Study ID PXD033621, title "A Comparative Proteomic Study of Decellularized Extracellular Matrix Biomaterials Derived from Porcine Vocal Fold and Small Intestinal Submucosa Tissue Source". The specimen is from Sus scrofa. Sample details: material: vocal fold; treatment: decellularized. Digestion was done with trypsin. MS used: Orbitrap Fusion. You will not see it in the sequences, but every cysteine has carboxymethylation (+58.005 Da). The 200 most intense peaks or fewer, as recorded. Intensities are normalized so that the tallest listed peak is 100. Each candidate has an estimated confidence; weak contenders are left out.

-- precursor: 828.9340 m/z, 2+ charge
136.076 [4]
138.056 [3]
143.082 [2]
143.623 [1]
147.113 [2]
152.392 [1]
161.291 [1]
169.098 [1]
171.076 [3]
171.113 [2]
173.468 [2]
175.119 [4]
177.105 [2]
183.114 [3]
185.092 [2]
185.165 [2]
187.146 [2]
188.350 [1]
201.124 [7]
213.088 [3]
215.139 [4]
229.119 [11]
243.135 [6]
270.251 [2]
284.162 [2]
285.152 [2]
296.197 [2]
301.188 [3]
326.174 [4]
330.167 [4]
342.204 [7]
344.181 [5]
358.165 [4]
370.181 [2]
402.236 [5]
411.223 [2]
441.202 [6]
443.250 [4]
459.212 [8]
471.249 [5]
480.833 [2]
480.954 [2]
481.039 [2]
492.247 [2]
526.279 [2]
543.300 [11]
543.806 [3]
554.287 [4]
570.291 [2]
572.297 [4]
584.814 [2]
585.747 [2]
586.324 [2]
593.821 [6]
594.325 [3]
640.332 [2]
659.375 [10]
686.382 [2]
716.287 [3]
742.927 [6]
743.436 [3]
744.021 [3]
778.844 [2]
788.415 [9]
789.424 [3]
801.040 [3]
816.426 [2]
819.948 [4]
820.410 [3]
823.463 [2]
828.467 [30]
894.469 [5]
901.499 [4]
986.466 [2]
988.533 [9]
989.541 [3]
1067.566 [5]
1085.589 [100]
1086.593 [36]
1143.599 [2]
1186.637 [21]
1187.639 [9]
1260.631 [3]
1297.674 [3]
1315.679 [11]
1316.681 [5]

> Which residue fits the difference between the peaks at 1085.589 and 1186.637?
gap=101.048; residue=threonine (T); residue mass=101.048

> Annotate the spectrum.
y1 +K = 147.11, y3 +GP = 301.19, y4 +T = 402.24, y7 +GTV = 659.38, y8 +E = 788.42, y9 +L = 901.50, y10 +S = 988.53, y11 +P = 1085.59, y11(2+) = 543.30, y12 +T = 1186.64, y12(2+) = 593.82, y13 +E = 1315.68, b2 +LD = 229.12, b3 +I = 342.20, b4 +E = 471.25, b5 +T = 572.30, y3-17 = 284.16, y12-18(2+) = 584.81, y13-18 = 1297.67, b5-18 = 554.29, a2 = 201.12, a4 = 443.25, int(PS) = 185.09, int(IE-28) = 215.14, int(IE) = 243.14, int(IET-18) = 326.17, int(SLE) = 330.17, int(IET) = 344.18, int(DIE) = 358.17, int(DIET) = 459.21, y11(2+)+i = 543.81, y12(2+)+i = 594.33, y8+i = 789.42, y10+i = 989.54, y11+i = 1086.59, y12+i = 1187.64, y13+i = 1316.68

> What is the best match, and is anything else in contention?
LDIETPSLEGTVTGPK
Certainty: 99%
Runners-up: n/a